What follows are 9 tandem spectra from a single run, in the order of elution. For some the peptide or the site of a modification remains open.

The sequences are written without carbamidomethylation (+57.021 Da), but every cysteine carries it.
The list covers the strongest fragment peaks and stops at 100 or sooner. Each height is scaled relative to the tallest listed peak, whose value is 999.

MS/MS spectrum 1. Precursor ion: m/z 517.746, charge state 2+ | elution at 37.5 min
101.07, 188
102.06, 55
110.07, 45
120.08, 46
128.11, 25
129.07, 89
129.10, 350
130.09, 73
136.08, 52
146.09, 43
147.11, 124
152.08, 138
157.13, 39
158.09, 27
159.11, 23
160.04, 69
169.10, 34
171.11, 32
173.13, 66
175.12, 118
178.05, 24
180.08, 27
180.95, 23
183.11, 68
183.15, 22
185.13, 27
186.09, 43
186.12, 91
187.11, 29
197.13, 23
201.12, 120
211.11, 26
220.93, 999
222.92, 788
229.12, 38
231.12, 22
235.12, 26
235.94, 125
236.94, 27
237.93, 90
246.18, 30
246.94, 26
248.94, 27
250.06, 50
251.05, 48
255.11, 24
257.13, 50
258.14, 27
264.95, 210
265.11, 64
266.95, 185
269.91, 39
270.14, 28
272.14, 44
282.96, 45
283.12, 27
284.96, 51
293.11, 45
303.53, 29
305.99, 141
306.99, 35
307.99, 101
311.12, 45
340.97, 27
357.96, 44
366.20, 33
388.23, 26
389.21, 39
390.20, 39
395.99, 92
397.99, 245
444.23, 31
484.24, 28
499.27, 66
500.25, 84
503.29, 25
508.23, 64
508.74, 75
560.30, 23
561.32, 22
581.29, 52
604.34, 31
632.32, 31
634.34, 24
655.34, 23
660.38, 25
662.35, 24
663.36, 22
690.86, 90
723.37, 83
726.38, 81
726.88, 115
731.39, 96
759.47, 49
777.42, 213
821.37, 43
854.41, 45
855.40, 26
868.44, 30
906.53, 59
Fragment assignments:
147.11 y1
390.20 y3
503.29 y4
632.32 y5
186.09 b2
129.10 y1-H2O
130.09 y1-NH3
101.07 a1
158.09 a2
102.06 imm. E
Leading candidate: QGDTELQDK isolated at M+1
Confidence: low, 60%

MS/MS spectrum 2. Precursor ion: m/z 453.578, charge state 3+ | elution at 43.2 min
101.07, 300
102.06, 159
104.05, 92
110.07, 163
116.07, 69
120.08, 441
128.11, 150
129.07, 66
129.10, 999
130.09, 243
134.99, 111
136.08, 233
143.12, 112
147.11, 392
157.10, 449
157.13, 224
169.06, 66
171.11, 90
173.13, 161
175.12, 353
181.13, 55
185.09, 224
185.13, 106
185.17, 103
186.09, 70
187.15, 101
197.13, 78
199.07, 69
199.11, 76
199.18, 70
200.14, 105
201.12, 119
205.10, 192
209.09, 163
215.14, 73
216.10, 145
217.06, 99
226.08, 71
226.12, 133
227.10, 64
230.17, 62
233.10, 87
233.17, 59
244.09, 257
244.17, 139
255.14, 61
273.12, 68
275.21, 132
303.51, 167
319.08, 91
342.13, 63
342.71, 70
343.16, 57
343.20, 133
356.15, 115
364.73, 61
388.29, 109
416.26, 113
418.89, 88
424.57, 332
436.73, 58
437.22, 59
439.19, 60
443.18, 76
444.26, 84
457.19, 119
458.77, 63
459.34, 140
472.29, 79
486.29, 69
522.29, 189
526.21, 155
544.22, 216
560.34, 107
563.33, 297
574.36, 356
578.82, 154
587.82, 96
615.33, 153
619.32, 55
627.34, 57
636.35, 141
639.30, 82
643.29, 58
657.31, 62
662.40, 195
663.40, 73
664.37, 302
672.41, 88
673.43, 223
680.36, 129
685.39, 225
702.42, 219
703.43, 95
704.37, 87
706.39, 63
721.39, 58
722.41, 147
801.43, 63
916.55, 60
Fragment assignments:
147.11 y1
275.21 y2
388.29 y3
230.17 y4++
574.36 y5
702.42 y6
916.55 y8
458.77 y8++
587.82 y10++
185.09 b2
443.18 b4
544.22 b5
657.31 b6
129.10 y1-H2O
130.09 y1-NH3
685.39 y6-NH3
342.71 y6-H2O++
343.20 y6-NH3++
578.82 y10-H2O++
526.21 b5-H2O
639.30 b6-H2O
157.10 a2
101.07 imm. Q
102.06 imm. E
Leading candidate: [Delta:H(2)C(2)]-SAEETLQDALKK
Confidence: medium, 80%

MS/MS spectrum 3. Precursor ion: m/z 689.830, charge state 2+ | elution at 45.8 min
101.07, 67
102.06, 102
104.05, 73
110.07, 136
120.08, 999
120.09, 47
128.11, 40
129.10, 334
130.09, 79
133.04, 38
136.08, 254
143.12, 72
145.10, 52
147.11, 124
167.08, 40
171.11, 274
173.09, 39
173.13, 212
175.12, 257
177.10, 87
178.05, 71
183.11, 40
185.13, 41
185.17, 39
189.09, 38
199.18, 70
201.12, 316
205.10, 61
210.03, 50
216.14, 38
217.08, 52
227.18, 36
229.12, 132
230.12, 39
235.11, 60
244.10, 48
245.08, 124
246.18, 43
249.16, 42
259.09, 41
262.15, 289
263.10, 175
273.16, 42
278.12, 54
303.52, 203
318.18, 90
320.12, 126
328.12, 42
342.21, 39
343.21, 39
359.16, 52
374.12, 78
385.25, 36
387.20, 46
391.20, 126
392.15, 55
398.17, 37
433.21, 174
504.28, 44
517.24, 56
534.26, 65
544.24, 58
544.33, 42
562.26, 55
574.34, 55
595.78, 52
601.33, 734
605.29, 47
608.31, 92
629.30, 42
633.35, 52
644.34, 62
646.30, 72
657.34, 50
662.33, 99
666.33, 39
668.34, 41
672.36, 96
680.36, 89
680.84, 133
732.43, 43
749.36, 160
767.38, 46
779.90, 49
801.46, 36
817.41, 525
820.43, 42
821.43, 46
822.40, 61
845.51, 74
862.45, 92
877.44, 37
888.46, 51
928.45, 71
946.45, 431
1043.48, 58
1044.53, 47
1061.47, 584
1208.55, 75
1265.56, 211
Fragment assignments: none made
Leading candidate: none found

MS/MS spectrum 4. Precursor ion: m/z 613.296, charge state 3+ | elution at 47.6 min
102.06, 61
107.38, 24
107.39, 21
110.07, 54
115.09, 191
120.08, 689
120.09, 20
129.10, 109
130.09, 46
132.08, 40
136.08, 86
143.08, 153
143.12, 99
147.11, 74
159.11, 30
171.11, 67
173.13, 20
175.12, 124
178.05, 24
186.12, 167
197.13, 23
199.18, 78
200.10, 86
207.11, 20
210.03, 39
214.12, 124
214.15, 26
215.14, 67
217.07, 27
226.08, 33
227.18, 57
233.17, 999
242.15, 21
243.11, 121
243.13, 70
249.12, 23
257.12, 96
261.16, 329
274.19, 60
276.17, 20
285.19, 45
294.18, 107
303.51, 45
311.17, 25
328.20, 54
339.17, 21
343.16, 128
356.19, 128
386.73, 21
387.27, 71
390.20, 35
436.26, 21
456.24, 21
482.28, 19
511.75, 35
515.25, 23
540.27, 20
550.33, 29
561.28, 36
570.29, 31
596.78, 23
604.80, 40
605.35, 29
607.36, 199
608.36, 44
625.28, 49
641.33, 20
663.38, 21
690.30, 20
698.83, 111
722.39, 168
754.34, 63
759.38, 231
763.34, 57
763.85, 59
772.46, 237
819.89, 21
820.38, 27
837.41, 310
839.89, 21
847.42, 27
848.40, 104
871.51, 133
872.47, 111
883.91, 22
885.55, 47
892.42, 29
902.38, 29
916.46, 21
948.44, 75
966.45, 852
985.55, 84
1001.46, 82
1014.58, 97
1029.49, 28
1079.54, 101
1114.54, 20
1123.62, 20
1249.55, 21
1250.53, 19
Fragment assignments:
147.11 y1
294.18 y2
570.29 y4
641.33 y5
892.42 y7
1029.49 y8
515.25 y8++
596.78 y9++
1249.55 y10
625.28 y10++
698.83 y11++
763.34 y12++
819.89 y13++
848.40 y14++
883.91 y15++
143.08 b2
200.10 b3
129.10 y1-H2O
130.09 y1-NH3
276.17 y2-H2O
690.30 y11-NH3++
754.34 y12-H2O++
839.89 y14-NH3++
763.85 b14-H2O++
115.09 a2
242.15 int. AGL
102.06 imm. E
110.07 imm. H
120.08 imm. F
136.08 imm. Y
Leading candidate: AAGLEFGYHNHAFEFK
Confidence: high, 99%

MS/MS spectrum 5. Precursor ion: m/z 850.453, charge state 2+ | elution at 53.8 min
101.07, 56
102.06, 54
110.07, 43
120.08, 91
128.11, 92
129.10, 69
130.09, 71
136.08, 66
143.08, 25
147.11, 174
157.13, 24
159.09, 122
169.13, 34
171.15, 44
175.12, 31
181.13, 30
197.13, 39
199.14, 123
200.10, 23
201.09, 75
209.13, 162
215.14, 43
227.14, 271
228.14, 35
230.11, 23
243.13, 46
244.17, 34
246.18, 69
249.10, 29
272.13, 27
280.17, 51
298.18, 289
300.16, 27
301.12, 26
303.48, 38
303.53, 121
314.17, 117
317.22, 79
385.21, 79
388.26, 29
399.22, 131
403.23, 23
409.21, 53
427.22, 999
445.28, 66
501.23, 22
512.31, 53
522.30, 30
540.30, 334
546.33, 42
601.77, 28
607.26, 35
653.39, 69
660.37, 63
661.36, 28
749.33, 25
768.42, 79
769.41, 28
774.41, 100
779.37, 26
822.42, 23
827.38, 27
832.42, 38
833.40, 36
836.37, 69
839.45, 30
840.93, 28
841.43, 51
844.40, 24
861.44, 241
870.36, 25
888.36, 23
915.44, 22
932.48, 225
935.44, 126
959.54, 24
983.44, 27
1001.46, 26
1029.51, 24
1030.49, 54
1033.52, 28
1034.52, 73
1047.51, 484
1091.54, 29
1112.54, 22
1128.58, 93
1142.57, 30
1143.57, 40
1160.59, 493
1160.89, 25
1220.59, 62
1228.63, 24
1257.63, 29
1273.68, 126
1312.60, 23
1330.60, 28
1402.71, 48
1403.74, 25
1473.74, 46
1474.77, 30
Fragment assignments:
147.11 y1
246.18 y2
317.22 y3
388.26 y4
445.28 y5
546.33 y6
660.37 y7
774.41 y8
861.44 y9
932.48 y10
1047.51 y11
1160.59 y12
1273.68 y13
1402.71 y14
227.14 b2
298.18 b3
427.22 b4
540.30 b5
653.39 b6
768.42 b7
839.45 b8
129.10 y1-H2O
130.09 y1-NH3
1029.51 y11-H2O
1030.49 y11-NH3
1142.57 y12-H2O
1143.57 y12-NH3
209.13 b2-H2O
280.17 b3-H2O
409.21 b4-H2O
522.30 b5-H2O
128.11 a1
199.14 a2
399.22 a4
512.31 a5
143.08 int. AA
200.10 int. GAA
201.09 int. AE
215.14 int. EI-CO
230.11 int. TGA
243.13 int. EI
272.13 int. AAE
300.16 int. LDA
314.17 int. AEI
385.21 int. AAEI
102.06 imm. E
Leading candidate: [Acetyl]-LAAEILDASNNTGAAVK
Confidence: medium, 70%

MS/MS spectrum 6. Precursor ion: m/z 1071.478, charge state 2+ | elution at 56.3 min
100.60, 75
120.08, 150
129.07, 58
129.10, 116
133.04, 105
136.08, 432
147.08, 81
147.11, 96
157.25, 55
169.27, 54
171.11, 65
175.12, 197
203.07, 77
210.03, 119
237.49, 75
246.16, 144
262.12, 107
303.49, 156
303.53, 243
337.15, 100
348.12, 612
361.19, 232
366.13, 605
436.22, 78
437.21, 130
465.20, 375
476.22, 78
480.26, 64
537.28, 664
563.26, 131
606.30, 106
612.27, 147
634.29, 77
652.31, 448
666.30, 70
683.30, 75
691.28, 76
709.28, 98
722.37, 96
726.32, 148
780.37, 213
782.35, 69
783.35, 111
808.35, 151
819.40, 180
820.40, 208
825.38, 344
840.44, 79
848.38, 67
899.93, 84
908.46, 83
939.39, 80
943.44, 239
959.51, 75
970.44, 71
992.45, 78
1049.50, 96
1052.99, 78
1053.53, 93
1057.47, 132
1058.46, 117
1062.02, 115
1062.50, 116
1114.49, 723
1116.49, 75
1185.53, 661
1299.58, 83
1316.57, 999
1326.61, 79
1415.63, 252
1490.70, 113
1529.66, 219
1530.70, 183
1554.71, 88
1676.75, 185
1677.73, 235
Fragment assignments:
175.12 y1
246.16 y2
480.26 y4
537.28 y5
652.31 y6
780.37 y7
1057.47 y9
1114.49 y10
1185.53 y11
1316.57 y12
1415.63 y13
1676.75 y15
203.07 b2
366.13 b3
465.20 b4
612.27 b5
726.32 b6
825.38 b7
634.29 y6-H2O
348.12 b3-H2O
709.28 b6-NH3
808.35 b7-NH3
939.39 b8-NH3
129.07 int. AG
262.12 int. FN
361.19 int. VFN
120.08 imm. F
136.08 imm. Y
Leading candidate: DSYVFNVMAGNYQN[Deamidated]GSFAR isolated at M+1
Confidence: fairly high, 90%

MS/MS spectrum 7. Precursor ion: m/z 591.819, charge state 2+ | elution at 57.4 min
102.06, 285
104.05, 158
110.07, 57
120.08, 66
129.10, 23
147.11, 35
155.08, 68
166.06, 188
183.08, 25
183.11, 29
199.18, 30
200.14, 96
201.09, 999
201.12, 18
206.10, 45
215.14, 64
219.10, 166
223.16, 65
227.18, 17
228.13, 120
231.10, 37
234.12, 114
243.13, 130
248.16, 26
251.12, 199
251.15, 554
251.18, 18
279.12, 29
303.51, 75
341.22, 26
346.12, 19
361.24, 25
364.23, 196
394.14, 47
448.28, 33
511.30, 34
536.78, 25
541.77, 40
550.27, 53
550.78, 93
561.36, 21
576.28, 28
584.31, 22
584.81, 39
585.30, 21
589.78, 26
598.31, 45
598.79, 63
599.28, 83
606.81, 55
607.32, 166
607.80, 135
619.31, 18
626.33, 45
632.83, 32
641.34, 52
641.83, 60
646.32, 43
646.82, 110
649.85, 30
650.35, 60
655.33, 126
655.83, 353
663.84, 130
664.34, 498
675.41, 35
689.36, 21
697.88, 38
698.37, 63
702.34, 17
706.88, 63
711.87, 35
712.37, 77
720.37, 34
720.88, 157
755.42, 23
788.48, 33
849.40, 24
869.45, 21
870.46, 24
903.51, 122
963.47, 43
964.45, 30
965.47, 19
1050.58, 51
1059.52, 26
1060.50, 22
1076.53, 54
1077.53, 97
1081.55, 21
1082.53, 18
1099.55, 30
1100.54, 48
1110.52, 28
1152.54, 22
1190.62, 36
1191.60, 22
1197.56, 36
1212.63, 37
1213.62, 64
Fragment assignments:
147.11 y1
248.16 y2
361.24 y3
448.28 y4
561.36 y5
675.41 y6
788.48 y7
903.51 y8
1050.58 y9
279.12 b2
394.14 b3
129.10 y1-H2O
251.12 a2
104.05 imm. M
120.08 imm. F
Leading candidate: MFDLNLSLTK isolated at M+1
Confidence: fairly high, 90%

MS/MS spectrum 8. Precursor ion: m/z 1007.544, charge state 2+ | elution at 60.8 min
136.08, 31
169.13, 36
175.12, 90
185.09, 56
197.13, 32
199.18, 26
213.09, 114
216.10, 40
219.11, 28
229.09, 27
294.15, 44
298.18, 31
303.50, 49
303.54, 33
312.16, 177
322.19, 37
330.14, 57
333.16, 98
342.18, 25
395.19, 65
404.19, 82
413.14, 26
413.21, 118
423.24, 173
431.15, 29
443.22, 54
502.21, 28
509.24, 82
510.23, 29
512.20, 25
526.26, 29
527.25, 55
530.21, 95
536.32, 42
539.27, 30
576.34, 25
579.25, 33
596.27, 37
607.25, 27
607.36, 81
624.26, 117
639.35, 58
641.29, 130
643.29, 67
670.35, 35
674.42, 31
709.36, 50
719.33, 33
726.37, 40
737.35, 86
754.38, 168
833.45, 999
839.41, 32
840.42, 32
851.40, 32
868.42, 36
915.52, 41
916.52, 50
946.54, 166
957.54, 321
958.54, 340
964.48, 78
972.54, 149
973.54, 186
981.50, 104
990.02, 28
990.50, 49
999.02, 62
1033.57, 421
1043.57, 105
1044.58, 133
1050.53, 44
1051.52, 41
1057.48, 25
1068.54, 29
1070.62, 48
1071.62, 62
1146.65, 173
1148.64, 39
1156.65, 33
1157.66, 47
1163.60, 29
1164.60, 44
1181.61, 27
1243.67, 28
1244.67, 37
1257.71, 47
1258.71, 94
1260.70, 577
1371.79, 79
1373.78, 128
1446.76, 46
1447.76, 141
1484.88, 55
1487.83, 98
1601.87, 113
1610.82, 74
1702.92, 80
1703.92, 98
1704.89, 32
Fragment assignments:
576.34 y6
915.52 y9
972.54 y10
1043.57 y11
1156.65 y12
1257.71 y13
431.15 b4
530.21 b5
643.29 b6
413.14 b4-H2O
512.20 b5-H2O
839.41 b8-H2O
502.21 a5
840.42 b8-H2O M+1
916.52 y9 M+1
973.54 y10 M+1
1044.58 y11 M+1
1157.66 y12 M+1
1258.71 y13 M+1
Leading candidate: EADDVIITLAGPEIAVASTK isolated at M+1
Confidence: fairly high, 85%

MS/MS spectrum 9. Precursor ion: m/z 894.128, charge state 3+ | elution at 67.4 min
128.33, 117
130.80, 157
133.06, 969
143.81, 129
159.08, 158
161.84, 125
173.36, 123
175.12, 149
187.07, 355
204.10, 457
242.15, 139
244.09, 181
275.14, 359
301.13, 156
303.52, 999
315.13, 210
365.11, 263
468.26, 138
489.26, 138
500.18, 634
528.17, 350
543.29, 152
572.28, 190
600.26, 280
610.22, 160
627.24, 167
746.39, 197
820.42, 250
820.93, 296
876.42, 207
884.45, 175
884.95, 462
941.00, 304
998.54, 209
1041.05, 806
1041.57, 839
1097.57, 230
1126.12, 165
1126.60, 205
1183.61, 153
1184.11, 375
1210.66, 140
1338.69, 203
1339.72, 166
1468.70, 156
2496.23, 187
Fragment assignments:
175.12 y1
1097.57 y9
1210.66 y10
1338.69 y12
820.42 y15++
884.45 y16++
941.00 y17++
1041.05 y19++
1183.61 y22++
187.07 b2
315.13 b3
600.26 b6
159.08 a2
242.15 int. GAL
820.93 y15++ M+1
1184.11 y22++ M+1
Leading candidate: N[Deamidated]AQDGISLIQTAEGALNETHSILQR
Confidence: fairly high, 85%

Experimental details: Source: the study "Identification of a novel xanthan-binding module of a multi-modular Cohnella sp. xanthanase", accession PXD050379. The sample under study is from Cohnella sp. Culture supernatants in LDS buffer, short NuPAGE run, in-gel trypsin digestion; nanoLC C18 110 min gradient on Q Exactive HF-X, positive DDA HCD; MaxQuant LFQ. Conditions of this sample: strain: 56 VKM B-36720; genome: JAZDQE000000000; material: culture supernatant (secretome); extract: in-gel tryptic digest. The enzyme used for digestion was trypsin. The fragmentation method was HCD.